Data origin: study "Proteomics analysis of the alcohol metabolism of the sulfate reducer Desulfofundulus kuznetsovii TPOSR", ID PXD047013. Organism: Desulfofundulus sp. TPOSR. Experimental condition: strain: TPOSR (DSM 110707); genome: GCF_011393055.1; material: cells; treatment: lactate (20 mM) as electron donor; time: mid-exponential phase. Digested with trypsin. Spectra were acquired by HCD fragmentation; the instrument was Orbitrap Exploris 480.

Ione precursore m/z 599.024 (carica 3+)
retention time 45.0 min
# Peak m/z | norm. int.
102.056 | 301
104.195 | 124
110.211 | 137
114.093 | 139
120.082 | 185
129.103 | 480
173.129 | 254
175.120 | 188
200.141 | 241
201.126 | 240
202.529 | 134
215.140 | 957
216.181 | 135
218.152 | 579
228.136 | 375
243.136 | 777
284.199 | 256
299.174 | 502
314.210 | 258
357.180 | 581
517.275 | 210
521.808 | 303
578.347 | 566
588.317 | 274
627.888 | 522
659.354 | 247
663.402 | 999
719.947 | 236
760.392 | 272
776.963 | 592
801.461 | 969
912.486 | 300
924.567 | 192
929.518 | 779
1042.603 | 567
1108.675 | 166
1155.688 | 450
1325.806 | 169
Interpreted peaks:
218.15 y2 +AK
801.46 y8
929.52 y9 +Q
1042.60 y10 +L
521.81 y10++
1155.69 y11 +L
578.35 y11++
627.89 y12++ +V
1325.81 y13 +A
663.40 y13++
719.95 y14++ +L
776.96 y15++ +N
243.14 b2 +LE
357.18 b3 +N
129.10 y1-H2O
200.14 y2-H2O
201.13 y2-NH3
912.49 y9-NH3
215.14 a2
228.14 internal-NL
284.20 internal-LAV
299.17 internal-NLA
102.06 E immonium
Candidate: LENLAVLLQGALRADAK
ID confidence: 99%
Modified residues: none
Calculated monoisotopic mass: 1794.0363 Da
Intensity explained: 80%
Bond coverage: 9 of 16
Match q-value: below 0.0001
Order taken from the database: L1-E2, G10-D15, A16-K17